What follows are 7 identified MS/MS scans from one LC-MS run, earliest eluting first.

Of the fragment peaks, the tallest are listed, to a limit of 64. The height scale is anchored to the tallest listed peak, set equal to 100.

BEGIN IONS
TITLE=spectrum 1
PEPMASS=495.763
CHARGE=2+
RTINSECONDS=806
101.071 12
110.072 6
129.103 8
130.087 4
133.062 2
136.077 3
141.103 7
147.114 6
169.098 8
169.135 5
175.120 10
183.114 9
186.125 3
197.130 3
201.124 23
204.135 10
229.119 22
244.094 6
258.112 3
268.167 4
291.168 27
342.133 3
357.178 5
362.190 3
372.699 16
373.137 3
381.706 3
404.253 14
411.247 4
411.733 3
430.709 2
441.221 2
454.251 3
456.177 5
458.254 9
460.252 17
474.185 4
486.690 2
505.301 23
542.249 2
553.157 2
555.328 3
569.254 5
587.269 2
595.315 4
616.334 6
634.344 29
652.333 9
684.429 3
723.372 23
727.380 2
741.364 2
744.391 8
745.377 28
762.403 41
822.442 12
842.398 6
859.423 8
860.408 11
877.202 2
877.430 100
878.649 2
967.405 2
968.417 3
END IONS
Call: IDQETLSGK
Confidence in the match: 0.99
Other candidates: none found
Fragment assignments:
147.114 y1
204.135 y2
291.168 y3
404.253 y4
505.301 y5
634.344 y6
762.403 y7
381.706 y7 2+
877.430 y8
229.119 b2
357.178 b3
587.269 b5
129.103 y1-H2O
130.087 y1-NH3
186.125 y2-H2O
616.334 y6-H2O
744.391 y7-H2O
745.377 y7-NH3
372.699 y7-H2O 2+
859.423 y8-H2O
860.408 y8-NH3
430.709 y8-NH3 2+
569.254 b5-H2O
201.124 a2
244.094 internal DQ
258.112 internal QE
373.137 internal DQE
474.185 internal DQET
101.071 imm(Q)
Looks chimeric with: APVAGHPWR/2 at m/z 495.77, with b2 169.098, y1 175.120, b3 268.167, y3 458.254, y4 595.315, y5 652.333, y6 723.372, y7 822.442

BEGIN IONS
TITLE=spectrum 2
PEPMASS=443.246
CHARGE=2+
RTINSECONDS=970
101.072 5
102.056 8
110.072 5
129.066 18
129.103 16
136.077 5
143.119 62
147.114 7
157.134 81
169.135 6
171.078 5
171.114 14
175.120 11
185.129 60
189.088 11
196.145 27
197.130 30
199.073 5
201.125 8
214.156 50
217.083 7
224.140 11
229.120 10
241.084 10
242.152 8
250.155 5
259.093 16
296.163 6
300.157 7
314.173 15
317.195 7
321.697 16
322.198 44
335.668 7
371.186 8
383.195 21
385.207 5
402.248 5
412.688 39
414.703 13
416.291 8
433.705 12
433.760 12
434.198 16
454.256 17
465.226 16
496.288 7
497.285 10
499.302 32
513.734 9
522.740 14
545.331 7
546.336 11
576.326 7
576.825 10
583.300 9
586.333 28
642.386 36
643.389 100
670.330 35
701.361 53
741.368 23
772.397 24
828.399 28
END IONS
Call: LADSPLGGR
Confidence in the match: 0.99
Other candidates: none found
Fragment assignments:
175.120 y1
402.248 y4
499.302 y5
250.155 y5 2+
586.333 y6
701.361 y7
772.397 y8
185.129 b2
300.157 b3
157.134 a2
Looks chimeric with: GLLDTSASEHAAR/3 at m/z 443.23, with b2 171.114, y3 317.195, y4 454.256, y5 583.300, y6 670.330, y7 741.368, y8 828.399

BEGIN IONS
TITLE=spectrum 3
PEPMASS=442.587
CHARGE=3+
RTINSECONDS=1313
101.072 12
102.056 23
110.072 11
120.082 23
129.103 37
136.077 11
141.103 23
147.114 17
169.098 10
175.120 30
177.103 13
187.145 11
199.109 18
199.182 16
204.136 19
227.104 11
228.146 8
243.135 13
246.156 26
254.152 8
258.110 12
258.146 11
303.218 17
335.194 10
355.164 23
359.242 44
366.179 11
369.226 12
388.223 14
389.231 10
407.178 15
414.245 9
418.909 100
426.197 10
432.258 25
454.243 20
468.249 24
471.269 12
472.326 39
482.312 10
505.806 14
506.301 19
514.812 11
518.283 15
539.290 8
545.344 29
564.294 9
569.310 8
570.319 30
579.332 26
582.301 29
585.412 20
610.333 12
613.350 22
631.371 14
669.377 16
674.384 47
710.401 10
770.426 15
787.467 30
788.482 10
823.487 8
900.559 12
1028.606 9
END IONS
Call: APEQIIELEKR
Confidence in the match: 0.99
Other candidates: none found
Fragment assignments:
175.120 y1
303.218 y2
432.258 y3
545.344 y4
674.384 y5
787.467 y6
900.559 y7
1028.606 y8
514.812 y8 2+
579.332 y9 2+
418.909 y10 3+
169.098 b2
426.197 b4
539.290 b5
414.245 y3-H2O
505.806 y8-H2O 2+
506.301 y8-NH3 2+
570.319 y9-H2O 2+
141.103 a2
355.164 internal PEQ
468.249 internal PEQI
101.072 imm(Q)
102.056 imm(E)

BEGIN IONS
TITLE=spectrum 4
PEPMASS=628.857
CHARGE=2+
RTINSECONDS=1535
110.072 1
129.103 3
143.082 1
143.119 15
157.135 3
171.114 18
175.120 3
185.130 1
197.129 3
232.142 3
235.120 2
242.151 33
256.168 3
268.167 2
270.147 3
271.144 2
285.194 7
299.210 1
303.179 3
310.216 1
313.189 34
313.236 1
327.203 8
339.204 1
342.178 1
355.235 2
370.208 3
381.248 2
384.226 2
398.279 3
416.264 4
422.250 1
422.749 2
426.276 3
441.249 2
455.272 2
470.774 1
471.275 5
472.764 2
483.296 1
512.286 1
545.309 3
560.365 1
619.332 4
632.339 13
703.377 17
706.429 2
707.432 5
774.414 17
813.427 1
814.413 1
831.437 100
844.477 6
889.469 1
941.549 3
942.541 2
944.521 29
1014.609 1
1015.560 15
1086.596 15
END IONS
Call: AVAAIGAASELAGR
Confidence in the match: 0.99
Other candidates: none found
Fragment assignments:
175.120 y1
232.142 y2
303.179 y3
416.264 y4
545.309 y5
632.339 y6
703.377 y7
774.414 y8
831.437 y9
944.521 y10
472.764 y10 2+
1015.560 y11
1086.596 y12
171.114 b2
242.151 b3
313.189 b4
426.276 b5
483.296 b6
813.427 y9-H2O
814.413 y9-NH3
143.119 a2
285.194 a4
398.279 a5
143.082 internal AA
157.135 internal AI-CO
185.130 internal AI
256.168 internal AAI
355.235 internal VAAI

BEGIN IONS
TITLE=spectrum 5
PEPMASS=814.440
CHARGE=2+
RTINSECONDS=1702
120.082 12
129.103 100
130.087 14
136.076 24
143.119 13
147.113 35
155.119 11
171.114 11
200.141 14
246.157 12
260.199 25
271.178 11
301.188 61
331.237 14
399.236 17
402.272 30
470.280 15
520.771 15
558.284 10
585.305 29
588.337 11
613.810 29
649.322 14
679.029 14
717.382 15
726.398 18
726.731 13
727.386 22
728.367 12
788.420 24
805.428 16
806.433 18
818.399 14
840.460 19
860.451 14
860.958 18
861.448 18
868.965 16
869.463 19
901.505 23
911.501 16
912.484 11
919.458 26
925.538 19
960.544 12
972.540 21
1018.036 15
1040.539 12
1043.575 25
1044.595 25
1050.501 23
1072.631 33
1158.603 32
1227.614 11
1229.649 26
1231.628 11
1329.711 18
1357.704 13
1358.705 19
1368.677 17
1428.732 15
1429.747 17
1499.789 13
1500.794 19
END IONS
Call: KAAGAADAALAEADAALK
Confidence in the match: 0.99
Other candidates: none found
Fragment assignments:
147.113 y1
260.199 y2
331.237 y3
402.272 y4
588.337 y6
717.382 y7
788.420 y8
901.505 y9
972.540 y10
1043.575 y11
1158.603 y12
1229.649 y13
1357.704 y15
1428.732 y16
1499.789 y17
200.141 b2
271.178 b3
399.236 b5
470.280 b6
585.305 b7
727.386 b9
840.460 b10
911.501 b11
1040.539 b12
520.771 b12 2+
613.810 b14 2+
649.322 b15 2+
1368.677 b16
129.103 y1-H2O
130.087 y1-NH3
805.428 prec-H2O 2+
1358.705 y15 iso1
1429.747 y16 iso1
1500.794 y17 iso1

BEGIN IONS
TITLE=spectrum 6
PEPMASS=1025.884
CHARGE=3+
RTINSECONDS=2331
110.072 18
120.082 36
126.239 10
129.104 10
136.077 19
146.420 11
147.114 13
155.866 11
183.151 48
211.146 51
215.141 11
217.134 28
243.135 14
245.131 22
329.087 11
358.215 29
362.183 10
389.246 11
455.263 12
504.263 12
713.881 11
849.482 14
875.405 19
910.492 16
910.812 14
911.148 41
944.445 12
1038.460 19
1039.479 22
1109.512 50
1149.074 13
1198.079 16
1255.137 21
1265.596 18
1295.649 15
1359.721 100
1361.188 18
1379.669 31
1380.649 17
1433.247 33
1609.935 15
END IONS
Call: IPFPIIVRPAYTLGGTGGGVAYNQEDLEK
Confidence in the match: 0.90
Other candidates: none found
Fragment assignments:
147.114 y1
389.246 y3
504.263 y4
875.405 y7
1038.460 y8
1109.512 y9
1265.596 y11
1379.669 y13
1198.079 y23 2+
1359.721 y26 2+
1433.247 y27 2+
211.146 b2
358.215 b3
455.263 b4
183.151 a2
215.141 internal TL
217.134 internal PF-CO
243.135 internal LE
245.131 internal PF
120.082 imm(F)
136.077 imm(Y)

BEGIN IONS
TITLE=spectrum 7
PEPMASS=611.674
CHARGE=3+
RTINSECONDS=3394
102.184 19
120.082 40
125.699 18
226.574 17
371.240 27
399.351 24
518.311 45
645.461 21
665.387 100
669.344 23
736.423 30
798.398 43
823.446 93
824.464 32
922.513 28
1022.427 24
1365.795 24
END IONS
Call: AGLAQVEEIVSAFFPVR
Confidence in the match: 0.99
Other candidates: none found
Fragment assignments:
371.240 y3
518.311 y4
665.387 y5
736.423 y6
823.446 y7
922.513 y8
669.344 b7
798.398 b8
120.082 imm(F)

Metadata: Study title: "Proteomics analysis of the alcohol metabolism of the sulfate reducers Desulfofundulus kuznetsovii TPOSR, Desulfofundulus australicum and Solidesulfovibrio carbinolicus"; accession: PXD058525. Sample conditions: material: cells; genotype: wild type; treatment: electron donor: methanol; dose: 20 mM; medium: sulfate basal medium with cobalt and vitamin B12; time: mid-exponential phase. The enzyme used for digestion was trypsin. Instrument: Orbitrap Exploris 480, HCD.